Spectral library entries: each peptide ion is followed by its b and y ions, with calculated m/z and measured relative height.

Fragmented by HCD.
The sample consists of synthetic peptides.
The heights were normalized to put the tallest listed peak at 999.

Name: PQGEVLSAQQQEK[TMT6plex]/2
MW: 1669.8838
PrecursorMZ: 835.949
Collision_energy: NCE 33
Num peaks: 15
226.119 711 b2
283.140 299 b3
376.276 999 y1
412.183 690 b4
505.318 247 y2
511.251 278 b5
624.335 155 b6
633.377 350 y3
761.435 330 y4
889.494 453 y5
960.531 463 y6
1047.563 803 y7
1160.647 391 y8
1259.716 155 y9
1445.780 237 y11

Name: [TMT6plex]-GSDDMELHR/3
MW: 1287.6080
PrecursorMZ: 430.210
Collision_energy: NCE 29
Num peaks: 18
156.593 80 y2 2+
175.119 260 y1
213.135 140 y3 2+
277.656 40 y4 2+
287.192 10 b1
312.178 400 y2
343.176 130 y5 2+
374.224 40 b2
400.690 50 y6 2+
425.262 659 y3
489.251 280 b3
554.305 480 y4
557.755 10 b8 2+
604.278 999 b4
685.345 50 y5
735.318 200 b5
864.361 130 b6
977.445 20 b7

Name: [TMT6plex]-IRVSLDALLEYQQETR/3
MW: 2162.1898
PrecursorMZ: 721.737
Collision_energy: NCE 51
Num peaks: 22
175.119 330 y1
250.181 130 b2 2+
276.167 340 y2
299.716 20 b3 2+
399.774 30 b5 2+
405.209 50 y3
457.287 999 b6 2+
492.806 170 b7 2+
499.355 70 b2
533.268 50 y4
549.348 80 b8 2+
598.424 20 b3
605.890 20 b9 2+
661.326 40 y5
685.456 40 b4
798.540 40 b5
824.390 70 y6
913.567 380 b6
953.432 40 y7
984.604 80 b7
1066.516 20 y8
1097.688 30 b8

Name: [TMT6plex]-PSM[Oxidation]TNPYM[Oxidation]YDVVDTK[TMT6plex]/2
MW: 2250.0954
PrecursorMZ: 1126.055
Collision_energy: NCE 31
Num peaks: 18
376.276 200 y1
414.255 70 b2
477.323 999 y2
561.290 60 b3
592.350 230 y3
662.338 70 b4
691.419 130 y4
738.368 10 y10 2+
776.381 240 b5
790.487 260 y5
905.514 70 y6
1036.497 50 b7
1068.578 80 y7
1183.532 20 b8
1215.613 10 y8
1461.623 10 b10
1475.729 40 y10
1589.772 10 y11

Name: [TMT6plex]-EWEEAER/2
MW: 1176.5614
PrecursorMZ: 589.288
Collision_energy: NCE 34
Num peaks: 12
175.119 999 y1
304.162 40 y2
359.213 370 b1
375.199 470 y3
504.241 270 y4
545.292 170 b2
633.284 90 y5
674.335 480 b3
803.377 779 b4
819.363 410 y6
874.414 539 b5
1003.457 539 b6

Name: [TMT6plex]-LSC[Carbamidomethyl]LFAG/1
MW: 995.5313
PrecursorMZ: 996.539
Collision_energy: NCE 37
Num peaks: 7
294.145 10 y3
343.254 529 b1
430.286 420 b2
590.317 999 b3
703.401 529 b4
850.469 300 b5
921.507 80 b6